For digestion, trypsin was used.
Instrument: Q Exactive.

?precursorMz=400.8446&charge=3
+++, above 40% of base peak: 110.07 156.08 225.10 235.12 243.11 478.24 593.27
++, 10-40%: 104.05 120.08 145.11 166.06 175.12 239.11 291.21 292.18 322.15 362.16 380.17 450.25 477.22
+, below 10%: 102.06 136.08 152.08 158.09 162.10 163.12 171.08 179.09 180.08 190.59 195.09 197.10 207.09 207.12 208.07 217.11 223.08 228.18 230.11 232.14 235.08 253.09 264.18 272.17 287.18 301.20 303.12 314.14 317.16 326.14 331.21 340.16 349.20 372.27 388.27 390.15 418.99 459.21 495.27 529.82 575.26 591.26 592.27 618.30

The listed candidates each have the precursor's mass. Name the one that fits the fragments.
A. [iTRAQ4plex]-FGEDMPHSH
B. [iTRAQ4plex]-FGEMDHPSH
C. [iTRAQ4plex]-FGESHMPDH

Candidate A.

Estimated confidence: 99%
Matched peaks: 156.08 y1 | 243.11 y2 | 380.17 y3 | 190.59 y3 2+ | 477.22 y4 | 239.11 y4 2+ | 292.18 b1 | 349.20 b2 | 478.24 b3 | 593.27 b4 | 225.10 y2-H2O | 362.16 y3-H2O | 459.21 y4-H2O | 230.11 y4-H2O 2+ | 575.26 b4-H2O | 264.18 a1 | 450.25 a3 | 207.12 int PH-CO | 235.12 int PH | 322.15 int PHS | 102.06 immonium E | 104.05 immonium M | 110.07 immonium H | 120.08 immonium F | 145.11 tag ion